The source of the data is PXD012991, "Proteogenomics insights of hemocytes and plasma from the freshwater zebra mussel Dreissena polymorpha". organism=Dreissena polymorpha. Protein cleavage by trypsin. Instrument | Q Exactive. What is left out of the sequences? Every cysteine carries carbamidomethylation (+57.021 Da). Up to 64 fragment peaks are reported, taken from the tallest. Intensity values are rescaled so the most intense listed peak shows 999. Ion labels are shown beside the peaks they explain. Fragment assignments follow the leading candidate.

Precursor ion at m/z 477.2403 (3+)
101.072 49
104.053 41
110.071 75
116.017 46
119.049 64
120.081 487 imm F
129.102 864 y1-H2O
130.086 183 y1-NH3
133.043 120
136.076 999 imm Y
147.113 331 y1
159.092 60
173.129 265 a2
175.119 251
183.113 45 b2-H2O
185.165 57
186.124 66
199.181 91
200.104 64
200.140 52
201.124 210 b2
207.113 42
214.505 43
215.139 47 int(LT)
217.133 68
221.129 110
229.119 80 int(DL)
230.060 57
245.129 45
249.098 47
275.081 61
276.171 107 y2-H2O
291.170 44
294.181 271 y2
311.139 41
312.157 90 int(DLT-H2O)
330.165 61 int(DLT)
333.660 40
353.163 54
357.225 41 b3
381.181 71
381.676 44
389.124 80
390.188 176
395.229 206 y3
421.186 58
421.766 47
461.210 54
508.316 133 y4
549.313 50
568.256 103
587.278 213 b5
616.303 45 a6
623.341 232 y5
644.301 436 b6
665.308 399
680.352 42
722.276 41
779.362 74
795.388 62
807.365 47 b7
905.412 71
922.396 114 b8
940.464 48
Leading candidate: SLRDDGYDLTFK
Confidence: 90%
Mods: none
Monoisotopic mass: 1428.6885 Da
Precursor mass error: +7.4 ppm
Share of listed intensity explained: 64%
Cleavages seen: 9 of 11
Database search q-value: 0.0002
Protein: Dolichyl-diphosphooligosaccharide--protein glycosyltransferase 48 kDa subunit (DPMN_119533, A0A9D4GLX7)
Species: Dreissena polymorpha
Precursor neutral mass: 1428.699 Da
Residues whose order the peaks leave open: S1-L2